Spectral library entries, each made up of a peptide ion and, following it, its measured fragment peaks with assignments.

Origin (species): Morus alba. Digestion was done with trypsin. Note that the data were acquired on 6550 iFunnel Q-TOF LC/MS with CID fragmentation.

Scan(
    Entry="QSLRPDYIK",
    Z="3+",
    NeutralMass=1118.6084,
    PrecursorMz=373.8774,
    masses=[60.044, 70.028, 70.065, 73.040, 81.068, 84.043, 86.095, 88.036, 101.070, 107.830, 110.069, 112.085, 120.077, 126.054, 129.100, 130.040, 130.089, 136.077, 147.110, 154.049, 165.105, 171.074, 173.128, 184.116, 185.102, 199.071, 199.105, 201.123, 216.131, 218.147, 227.101, 231.112, 234.631, 253.173, 253.667, 257.073, 261.653, 269.076, 270.206, 272.139, 273.119, 274.184, 279.095, 294.151, 297.134, 302.512, 312.128, 318.103, 318.170, 323.165, 327.941, 332.156, 340.181, 341.231, 341.843, 356.233, 357.230, 358.832, 359.627, 364.228, 364.673, 365.715, 367.876, 368.535, 376.152, 389.221, 390.211, 396.225, 409.718, 415.177, 420.237, 422.201, 422.705, 423.260, 426.576, 436.252, 445.242, 452.766, 453.265, 468.256, 469.258, 489.226, 495.192, 496.283, 496.781, 497.329, 500.267, 501.270, 502.299, 503.295, 512.317, 546.311, 551.806, 552.297, 635.341, 645.335, 681.331, 860.419, 956.479, 1577.193],
    heights=[2656, 751, 5566, 739, 1069, 625, 8354, 997, 1431, 721, 3567, 3833, 884, 2625, 3257, 1122, 541, 1245, 1536, 635, 779, 1082, 2173, 825, 1442, 1656, 663, 2776, 623, 921, 947, 2334, 1746, 630, 1273, 706, 714, 737, 557, 1339, 764, 889, 778, 776, 1642, 950, 637, 911, 2478, 756, 833, 683, 927, 724, 1758, 1342, 1351, 1501, 1276, 698, 607, 938, 10000, 2808, 983, 1396, 639, 2886, 929, 993, 1112, 620, 3877, 1305, 912, 608, 1996, 718, 2075, 632, 2209, 665, 937, 831, 2479, 634, 708, 1337, 1644, 2086, 671, 738, 2479, 1785, 2144, 845, 1559, 838, 690, 1473],
    assignment=["Imm-S", "", "Imm-P", "", "", "Imm-Q-17", "Imm-L/I", "", "a1", "", "", "", "", "", "", "", "", "Imm-Y", "y1", "", "", "", "", "", "", "b2-17", "", "", "", "", "", "", "b4-17^2", "", "", "", "", "", "", "", "", "", "", "", "", "", "", "", "y5^2", "", "", "", "b6-18^2", "", "", "", "", "", "", "", "", "", "precursor-18^3", "", "internal PDY", "", "", "y6^2", "", "", "", "b7-17^2", "", "y3", "", "", "", "y7^2", "", "b4-17", "", "", "", "y8^2", "", "", "", "", "", "", "", "", "", "", "y5", "", "", "b7", "b8-17", ""]
)
Chance of being right: 99%

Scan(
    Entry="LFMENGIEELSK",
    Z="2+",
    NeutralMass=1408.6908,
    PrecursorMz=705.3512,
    masses=[72.079, 84.079, 85.081, 86.097, 87.097, 104.051, 111.068, 120.080, 129.099, 147.111, 151.020, 185.055, 192.112, 201.120, 202.077, 203.101, 208.065, 229.117, 231.092, 233.165, 234.160, 251.125, 261.158, 270.155, 276.170, 279.087, 279.115, 283.132, 286.136, 288.203, 292.177, 294.177, 308.271, 310.139, 328.174, 337.112, 342.025, 348.198, 379.235, 380.189, 380.205, 381.241, 385.247, 402.953, 424.225, 441.212, 476.278, 493.239, 521.247, 526.784, 530.268, 532.269, 548.241, 549.997, 556.235, 566.764, 571.810, 572.819, 575.277, 577.607, 580.216, 596.822, 605.290, 617.377, 619.823, 623.948, 628.327, 629.941, 636.822, 651.020, 656.346, 660.787, 664.360, 676.394, 687.231, 698.649, 700.570, 719.317, 737.444, 751.927, 759.389, 761.383, 775.407, 789.359, 805.450, 827.903, 830.467, 884.871, 889.379, 889.460, 921.466, 1018.498, 1019.518, 1053.464, 1133.506, 1149.554, 1150.537, 1152.975, 1176.556, 1209.514],
    heights=[1447, 1669, 747, 5376, 1573, 1166, 950, 1268, 1551, 2113, 776, 594, 706, 922, 619, 1195, 1199, 1068, 598, 3559, 2812, 3214, 10000, 774, 1386, 916, 772, 1168, 787, 1006, 758, 1315, 720, 2313, 966, 1393, 674, 896, 661, 1204, 668, 629, 1886, 678, 636, 918, 708, 668, 753, 1418, 1472, 725, 1010, 610, 608, 704, 673, 912, 1717, 684, 713, 1259, 825, 1688, 835, 1773, 681, 609, 635, 663, 1130, 1162, 867, 735, 588, 1885, 1749, 806, 867, 1116, 597, 594, 3002, 947, 726, 1840, 708, 1572, 848, 1110, 602, 1341, 941, 889, 574, 3063, 732, 1173, 982, 782],
    assignment=["", "Imm-K-17", "", "Imm-L/I", "", "Imm-M", "", "Imm-F", "", "y1", "", "", "", "", "", "", "", "", "", "a2", "", "", "b2", "", "", "", "", "", "", "", "", "", "", "", "", "", "", "", "", "", "", "", "", "", "", "", "y4", "", "b4", "", "", "", "", "", "", "y10-17^2", "", "", "y10^2", "", "", "", "", "", "", "", "", "", "", "", "", "", "", "", "", "", "", "", "", "", "", "", "y7", "", "", "", "", "", "", "y8", "", "y9", "", "", "", "y10", "", "", "b10", ""]
)
Chance of being right: 99%

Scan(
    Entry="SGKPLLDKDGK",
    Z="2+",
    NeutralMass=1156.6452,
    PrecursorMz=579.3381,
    masses=[56.048, 74.058, 74.069, 104.051, 111.088, 129.102, 129.257, 145.237, 186.120, 204.131, 211.143, 218.037, 218.432, 226.117, 234.018, 237.221, 238.153, 258.012, 273.151, 290.262, 297.007, 301.148, 319.159, 370.213, 382.797, 388.164, 415.195, 419.899, 434.963, 443.049, 443.242, 447.249, 456.269, 464.928, 477.330, 482.525, 506.300, 515.797, 526.103, 526.798, 549.996, 561.638, 562.271, 567.341, 567.515, 570.349, 570.903, 584.191, 584.485, 588.648, 596.370, 607.231, 683.404, 711.387, 757.409, 788.442, 849.604, 885.503, 886.496, 952.182, 956.527, 970.369, 1029.546],
    heights=[926, 1025, 198, 875, 1343, 10000, 110, 151, 779, 2550, 400, 375, 285, 988, 1559, 484, 348, 1132, 1603, 591, 1255, 395, 205, 975, 480, 1023, 388, 413, 612, 1184, 501, 1055, 365, 497, 1154, 2476, 1594, 164, 1571, 401, 357, 1135, 976, 377, 291, 1123, 1047, 224, 226, 307, 202, 254, 700, 172, 1133, 193, 524, 3740, 1305, 131, 152, 123, 434],
    assignment=["", "", "", "", "", "y1-18", "", "", "y2-18", "y2", "", "", "", "", "", "", "", "", "b3", "", "", "y3-18", "y3", "b4", "", "", "", "", "", "", "", "y4", "", "", "", "", "", "", "", "y10-18^2", "", "", "y5", "", "", "", "", "", "", "", "b6", "", "a7", "b7", "", "y7", "", "y8", "", "", "", "", ""]
)
Chance of being right: 90%

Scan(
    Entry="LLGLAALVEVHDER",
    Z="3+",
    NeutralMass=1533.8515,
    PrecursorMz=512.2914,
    masses=[70.065, 86.096, 88.103, 101.072, 102.189, 125.984, 143.079, 143.115, 157.095, 171.114, 172.606, 173.131, 175.116, 199.178, 199.505, 215.109, 227.176, 236.015, 242.148, 262.628, 284.195, 304.161, 308.167, 314.192, 351.196, 355.228, 361.212, 367.195, 369.231, 369.274, 370.251, 381.240, 383.679, 384.273, 393.176, 397.838, 398.276, 406.937, 421.177, 423.296, 425.054, 426.279, 427.177, 428.274, 430.694, 436.079, 436.903, 448.122, 448.481, 449.869, 455.290, 458.561, 461.521, 468.039, 468.320, 471.821, 474.931, 483.121, 485.276, 494.733, 496.294, 498.766, 499.748, 504.974, 516.300, 524.238, 534.289, 556.245, 569.230, 569.787, 570.266, 570.308, 570.799, 571.880, 575.826, 577.279, 600.173, 603.286, 626.335, 638.615, 639.565, 645.864, 654.851, 656.308, 657.264, 680.266, 711.396, 711.884, 712.314, 738.828, 754.472, 773.867, 784.370, 785.362, 883.420, 891.499, 996.499, 997.519, 1005.547, 1006.531],
    heights=[480, 8657, 411, 914, 320, 1210, 770, 696, 508, 1517, 994, 753, 1510, 10000, 309, 351, 4480, 402, 989, 385, 2510, 1600, 1171, 813, 598, 332, 712, 488, 463, 1088, 400, 601, 875, 720, 752, 533, 1786, 1171, 703, 336, 366, 1471, 1132, 497, 374, 427, 1356, 412, 1581, 753, 612, 537, 351, 1124, 490, 320, 814, 747, 567, 664, 641, 1362, 910, 1054, 638, 806, 613, 993, 351, 4045, 560, 1102, 340, 330, 466, 580, 490, 526, 756, 685, 330, 422, 8262, 796, 479, 598, 801, 1196, 451, 403, 427, 587, 1147, 656, 1405, 339, 856, 682, 354, 498],
    assignment=["", "Imm-L/I", "", "", "", "", "", "", "", "internal LG", "", "", "y1", "a2", "", "", "b2", "", "internal GLA", "", "b3", "y2", "", "", "", "", "", "", "", "", "", "", "y6-18^2", "", "", "", "", "", "", "", "", "", "", "", "", "", "y12^3", "", "", "", "", "", "", "", "b5", "", "", "", "", "", "", "y8^2", "", "", "", "", "", "y4", "", "y10^2", "", "", "", "", "", "", "", "", "y11^2", "", "", "", "y12^2", "", "", "", "y13^2", "", "", "", "", "", "y6", "", "y7", "", "y8", "", "", ""]
)
Chance of being right: 99%